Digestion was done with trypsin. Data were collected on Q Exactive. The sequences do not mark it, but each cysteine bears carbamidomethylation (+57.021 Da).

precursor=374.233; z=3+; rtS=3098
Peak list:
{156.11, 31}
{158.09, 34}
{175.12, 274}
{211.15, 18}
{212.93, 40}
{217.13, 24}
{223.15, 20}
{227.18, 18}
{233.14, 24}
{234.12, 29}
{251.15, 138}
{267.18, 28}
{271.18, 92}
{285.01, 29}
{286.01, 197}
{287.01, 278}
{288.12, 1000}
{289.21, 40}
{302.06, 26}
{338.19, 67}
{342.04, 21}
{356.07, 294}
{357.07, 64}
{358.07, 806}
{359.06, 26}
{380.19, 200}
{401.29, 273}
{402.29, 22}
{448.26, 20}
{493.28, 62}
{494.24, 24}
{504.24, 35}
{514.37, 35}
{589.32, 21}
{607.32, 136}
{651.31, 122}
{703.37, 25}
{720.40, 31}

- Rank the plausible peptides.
  LHELNLLLR, probability 0.99

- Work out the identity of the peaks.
  158.09 -> y1-NH3, 175.12 -> y1, 223.15 -> a2, 233.14 -> b2-H2O, 251.15 -> b2, 271.18 -> y2-NH3, 380.19 -> b3, 401.29 -> y3, 493.28 -> b4, 494.24 -> int HELN, 514.37 -> y4, 589.32 -> b5-H2O, 607.32 -> b5, 703.37 -> b6-NH3, 720.40 -> b6

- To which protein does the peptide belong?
  Cyclic beta 1-2 glucan synthetase (BruAb1_0108, Q57FR0), residues 602 to 610.